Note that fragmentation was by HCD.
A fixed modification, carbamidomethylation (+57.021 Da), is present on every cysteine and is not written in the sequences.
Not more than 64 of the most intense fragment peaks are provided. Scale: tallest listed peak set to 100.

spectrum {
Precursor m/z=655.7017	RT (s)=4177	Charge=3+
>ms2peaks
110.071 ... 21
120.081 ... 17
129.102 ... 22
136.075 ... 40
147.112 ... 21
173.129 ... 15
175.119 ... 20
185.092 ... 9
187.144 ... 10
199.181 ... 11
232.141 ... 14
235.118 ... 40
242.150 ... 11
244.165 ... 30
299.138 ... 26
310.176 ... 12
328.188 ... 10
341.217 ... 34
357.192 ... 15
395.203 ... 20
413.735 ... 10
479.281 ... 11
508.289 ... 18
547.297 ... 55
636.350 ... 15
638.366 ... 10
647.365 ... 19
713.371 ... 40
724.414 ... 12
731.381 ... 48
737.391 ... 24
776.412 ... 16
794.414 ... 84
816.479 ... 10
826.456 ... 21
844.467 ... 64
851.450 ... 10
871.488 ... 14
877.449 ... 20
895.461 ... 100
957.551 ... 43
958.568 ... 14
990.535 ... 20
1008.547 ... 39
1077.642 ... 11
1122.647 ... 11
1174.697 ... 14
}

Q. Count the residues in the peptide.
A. Residues: 19.

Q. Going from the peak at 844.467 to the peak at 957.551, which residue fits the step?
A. The difference is 113.084, which corresponds to leucine or isoleucine (L/I), residue mass 113.084.

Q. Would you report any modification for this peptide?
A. No modification to report.

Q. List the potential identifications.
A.
* PHALGAPSLLLTGTQLYGR	confident

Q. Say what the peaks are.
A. y8 = 895.461, y7 = 794.414, b9 = 844.467, b6 = 547.297, b8 = 731.381, b10 = 957.551, b2 = 235.118, b8-H2O = 713.371, Imm-Y = 136.075, y9 = 1008.547, y6 = 737.391, b9-H2O = 826.456, Imm-H = 110.071, y9-H2O = 990.535, y3 = 395.203, y1 = 175.119, y8-H2O = 877.449, y4 = 508.289, y5 = 636.350, b8-H2O++ = 357.192, y2 = 232.141, int(QL) = 242.150, b10++ = 479.281, b9-H2O++ = 413.735, int(PS) = 185.092